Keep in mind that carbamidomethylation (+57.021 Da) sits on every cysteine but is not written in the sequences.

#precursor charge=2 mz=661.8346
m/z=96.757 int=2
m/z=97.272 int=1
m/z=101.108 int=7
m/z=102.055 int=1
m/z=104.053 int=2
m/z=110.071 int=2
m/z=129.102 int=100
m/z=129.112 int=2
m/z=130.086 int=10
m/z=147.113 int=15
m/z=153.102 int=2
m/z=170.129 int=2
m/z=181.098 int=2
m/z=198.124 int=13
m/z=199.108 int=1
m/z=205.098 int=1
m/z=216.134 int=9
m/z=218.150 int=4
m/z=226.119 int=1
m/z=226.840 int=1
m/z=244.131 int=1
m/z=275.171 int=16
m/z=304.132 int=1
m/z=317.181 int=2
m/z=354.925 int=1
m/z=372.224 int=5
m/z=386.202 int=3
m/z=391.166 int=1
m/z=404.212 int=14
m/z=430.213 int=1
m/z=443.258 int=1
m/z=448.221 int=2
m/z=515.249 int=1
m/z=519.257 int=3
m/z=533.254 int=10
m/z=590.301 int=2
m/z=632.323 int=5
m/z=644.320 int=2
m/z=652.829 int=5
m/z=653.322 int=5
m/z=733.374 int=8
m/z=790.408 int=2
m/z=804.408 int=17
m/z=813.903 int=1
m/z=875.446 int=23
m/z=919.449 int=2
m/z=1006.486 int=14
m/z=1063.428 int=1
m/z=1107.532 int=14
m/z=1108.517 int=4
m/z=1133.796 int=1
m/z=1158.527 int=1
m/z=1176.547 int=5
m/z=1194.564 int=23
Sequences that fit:
1. KSTMAATVEEGAK: 0.99
Mods: none
Chemical formula: C54H95N15O21S
Explained intensity: 90%
Backbone bonds with an ion: 12 of 12
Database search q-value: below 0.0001
Protein match: Uncharacterized protein (TRIADDRAFT_64030, B3S004)
Position in protein: 58-70
Explained peaks: 129.102 y1-H2O, 875.446 y9, 1194.564 y12, 804.408 y8, 275.171 y3, 147.113 y1, 1107.532 y11, 404.212 y4, 1006.486 y10, 198.124 b2-H2O, 533.254 y5, 130.086 y1-NH3, 216.134 b2, 733.374 y7, 101.108 a1, 652.829 prec-H2O++, 653.322 prec-NH3++, 1176.547 b12, 632.323 y6, 218.150 y2, 519.257 b5, 386.202 y4-H2O, 919.449 b9, 104.053 M immonium, 317.181 b3, 448.221 b4, 790.408 b8, 590.301 b6, 430.213 b4-H2O, 102.055 E immonium, 391.166 internal STMA, 515.249 y5-H2O, 199.108 b2-NH3, 304.132 internal TMA

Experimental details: Biological source: Trichoplax sp. H2. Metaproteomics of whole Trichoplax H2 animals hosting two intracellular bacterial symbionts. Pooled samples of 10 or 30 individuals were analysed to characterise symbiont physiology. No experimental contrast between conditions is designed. Sample conditions: material: whole animals. The proteins had been digested by trypsin. Mass spectrometer Q Exactive, fragmentation HCD.